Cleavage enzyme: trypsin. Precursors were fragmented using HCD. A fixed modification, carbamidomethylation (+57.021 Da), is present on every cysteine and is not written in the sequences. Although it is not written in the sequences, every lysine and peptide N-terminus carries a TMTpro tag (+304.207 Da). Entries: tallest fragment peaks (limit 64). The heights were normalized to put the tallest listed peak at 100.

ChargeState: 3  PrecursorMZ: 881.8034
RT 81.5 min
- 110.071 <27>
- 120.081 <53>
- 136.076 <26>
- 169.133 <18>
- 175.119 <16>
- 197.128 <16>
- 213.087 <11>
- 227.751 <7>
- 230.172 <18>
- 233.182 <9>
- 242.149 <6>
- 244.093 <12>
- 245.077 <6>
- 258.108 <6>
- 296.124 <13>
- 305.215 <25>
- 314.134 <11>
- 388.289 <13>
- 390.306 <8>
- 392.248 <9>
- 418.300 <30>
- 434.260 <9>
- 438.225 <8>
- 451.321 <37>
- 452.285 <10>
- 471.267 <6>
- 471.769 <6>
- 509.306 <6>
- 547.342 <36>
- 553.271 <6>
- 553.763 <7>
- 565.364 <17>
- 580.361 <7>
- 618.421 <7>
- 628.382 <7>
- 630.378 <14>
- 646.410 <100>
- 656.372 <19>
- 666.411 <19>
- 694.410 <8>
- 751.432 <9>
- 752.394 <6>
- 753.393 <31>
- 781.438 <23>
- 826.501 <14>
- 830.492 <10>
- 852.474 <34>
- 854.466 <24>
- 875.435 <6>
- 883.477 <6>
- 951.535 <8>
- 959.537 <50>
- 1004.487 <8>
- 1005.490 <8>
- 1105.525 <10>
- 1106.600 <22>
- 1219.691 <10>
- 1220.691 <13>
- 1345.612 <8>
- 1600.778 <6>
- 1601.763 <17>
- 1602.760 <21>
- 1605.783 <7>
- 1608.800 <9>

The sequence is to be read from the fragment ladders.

Given a precursor m/z of 881.8034 and a charge of 3+, the neutral mass equals 2642.388 Da.

In the y series, reading runs from the C-terminus and begins at water plus a proton (19.018):
y1 451.321: +432.303 = K(+304.21)
y2 565.364: +114.043 = N
y3 666.411: +101.047 = T
y4 781.438: +115.027 = D
y5 852.474: +71.036 = A
y6 951.535: +99.061 = V
Between the last y ion and the whole peptide (MH+): 1691.86 = an unassigned stretch

The b series is read from the N-terminus and starts from a proton (1.007):
b1 418.300: +417.293 = L/I with the terminal +304.21
b2 547.342: +129.042 = E
b3 646.410: +99.068 = V
b5 830.492: +184.082 = possibly P + S (order not shown)
b6 959.537: +129.045 = E
b7 1106.600: +147.063 = F
b8 1219.691: +113.091 = L/I

The complement of y 951.535 lies 473.18 from b 1219.691: an unassigned stretch

Combined: LEV[184.082]EFL[473.18]VADTNK. These steps give only the mass of each gap. Any L could be I.

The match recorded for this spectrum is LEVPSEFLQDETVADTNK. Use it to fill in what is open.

- PS: calculated 184.085, observed 184.082
- QDET: calculated 473.176, observed 473.18
The peptide's calculated mass is 2642.394 Da.

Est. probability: 99%
Ions assigned: 451.321 y1+ | 565.364 y2+ | 666.411 y3+ | 781.438 y4+ | 852.474 y5+ | 951.535 y6+ | 418.300 b1+ | 547.342 b2+ | 646.410 b3+ | 830.492 b5+ | 959.537 b6+ | 1106.600 b7+ | 1219.691 b8+ | 390.306 a1+ | 618.421 a3+ | 169.133 VP-CO internal | 197.128 VP internal | 242.149 LQ internal | 244.093 QD internal | 245.077 DE internal | 296.124 PSE-H2O internal | 314.134 PSE internal | 120.081 immonium F | 305.215 tag ion | 1220.691 b8+ 13C